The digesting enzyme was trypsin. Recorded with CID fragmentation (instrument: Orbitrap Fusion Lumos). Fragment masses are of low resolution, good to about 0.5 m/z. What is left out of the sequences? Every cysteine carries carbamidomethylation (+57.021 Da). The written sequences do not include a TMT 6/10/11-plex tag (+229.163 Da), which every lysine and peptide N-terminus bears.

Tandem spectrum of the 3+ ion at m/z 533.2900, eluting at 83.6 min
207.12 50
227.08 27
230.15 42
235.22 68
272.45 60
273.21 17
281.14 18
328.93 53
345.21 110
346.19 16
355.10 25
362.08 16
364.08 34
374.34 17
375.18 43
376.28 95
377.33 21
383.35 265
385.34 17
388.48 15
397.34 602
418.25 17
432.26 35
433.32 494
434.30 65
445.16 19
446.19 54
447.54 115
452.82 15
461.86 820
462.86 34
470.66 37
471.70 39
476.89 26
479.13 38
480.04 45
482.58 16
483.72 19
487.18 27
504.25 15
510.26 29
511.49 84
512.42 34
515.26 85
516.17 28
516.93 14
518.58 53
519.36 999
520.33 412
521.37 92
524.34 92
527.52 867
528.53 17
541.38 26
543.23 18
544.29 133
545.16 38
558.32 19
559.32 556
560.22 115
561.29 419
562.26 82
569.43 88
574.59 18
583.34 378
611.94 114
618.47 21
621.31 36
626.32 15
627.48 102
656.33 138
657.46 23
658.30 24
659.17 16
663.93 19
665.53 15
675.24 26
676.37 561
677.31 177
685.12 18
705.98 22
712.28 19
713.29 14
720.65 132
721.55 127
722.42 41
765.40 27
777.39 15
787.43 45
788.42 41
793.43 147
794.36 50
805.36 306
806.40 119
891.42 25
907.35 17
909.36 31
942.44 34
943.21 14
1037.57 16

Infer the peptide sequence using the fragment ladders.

Precursor neutral mass is 1596.848 Da (m/z 533.2900, charge state 3+).

y ladder as read from the C-terminus, with water plus a proton (19.018) as the base:
y1 376.28: +357.26 = K(+229.16)
y2 433.32: +57.04 = G
y3 561.29: +127.97 = Q
y4 676.37: +115.08 = D
y5 805.36: +128.99 = E
y6 942.44: +137.08 = H
Between the last y ion and the whole peptide (MH+): 655.42 = an unresolved gap

Beginning at a proton (1.007), read the b ions from the N-terminus:
b1 345.21: +344.20 = D with the terminal +229.16
b2 446.19: +100.98 = T
b3 559.32: +113.13 = L/I
b4 656.33: +97.01 = P
b5 793.43: +137.10 = H

For the matched peptide, DTLPHEDQGK, the calculated mass is 1596.851 Da. Caveat: nothing in these steps tells L from I.

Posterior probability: 0.99
Peaks accounted for: {"b7++": 519.36, "p-H2O+++": 527.52, "b6++": 461.86, "b5++": 397.34, "y4": 676.37, "b3": 559.32, "y2": 433.32, "y3": 561.29, "b8++": 583.34, "y5": 805.36, "y4 iso1": 677.31, "b5": 793.43, "b4": 656.33, "y3-NH3": 544.29, "y5 iso1": 806.40, "b3 iso1": 560.22, "b9++": 611.94, "b1": 345.21, "y9++": 627.48, "y1": 376.28, "y7-H2O++": 511.49, "y3 iso1": 562.26, "y2 iso1": 434.30, "b2": 446.19, "b5 iso1": 794.36, "y5-H2O": 787.43, "y6++": 471.70, "y3-NH3 iso1": 545.16, "y6": 942.44, "b3-H2O": 541.38, "b4 iso1": 657.46, "y1 iso1": 377.33}